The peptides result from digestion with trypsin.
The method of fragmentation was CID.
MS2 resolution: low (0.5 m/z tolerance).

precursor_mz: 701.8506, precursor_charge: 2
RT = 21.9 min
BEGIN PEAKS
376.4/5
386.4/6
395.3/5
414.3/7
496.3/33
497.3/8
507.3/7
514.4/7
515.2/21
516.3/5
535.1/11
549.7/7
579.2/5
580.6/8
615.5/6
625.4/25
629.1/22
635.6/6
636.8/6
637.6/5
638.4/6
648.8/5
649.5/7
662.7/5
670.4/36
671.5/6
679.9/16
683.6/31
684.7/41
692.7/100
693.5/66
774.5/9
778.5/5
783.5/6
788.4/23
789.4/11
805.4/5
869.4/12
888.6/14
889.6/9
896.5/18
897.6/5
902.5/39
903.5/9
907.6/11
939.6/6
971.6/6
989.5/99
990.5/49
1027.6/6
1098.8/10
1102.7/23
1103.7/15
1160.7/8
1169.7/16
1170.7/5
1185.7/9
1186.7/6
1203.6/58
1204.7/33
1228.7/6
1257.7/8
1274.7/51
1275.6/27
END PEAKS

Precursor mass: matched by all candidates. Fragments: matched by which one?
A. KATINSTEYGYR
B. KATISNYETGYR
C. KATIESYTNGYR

The answer is B. Matched b and y ion counts: 10 for A, 15 for B and 8 for C.

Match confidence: 0.99
Ion assignments: a4 (386.4), y3 (395.3), b4 (414.3), y4 (496.3), y4 iso1 (497.3), b6 (615.5), y5 (625.4), p-H2O++ (692.7), b7 (778.5), y6 (788.4), y6 iso1 (789.4), y7 (902.5), y7 iso1 (903.5), b8 (907.6), y8-H2O (971.6), y8 (989.5), y8 iso1 (990.5), y9 (1102.7), y9 iso1 (1103.7), y10-H2O (1185.7), y10-H2O iso1 (1186.7), y10 (1203.6), y10 iso1 (1204.7), b11 (1228.7), y11-NH3 (1257.7), y11 (1274.7), y11 iso1 (1275.6)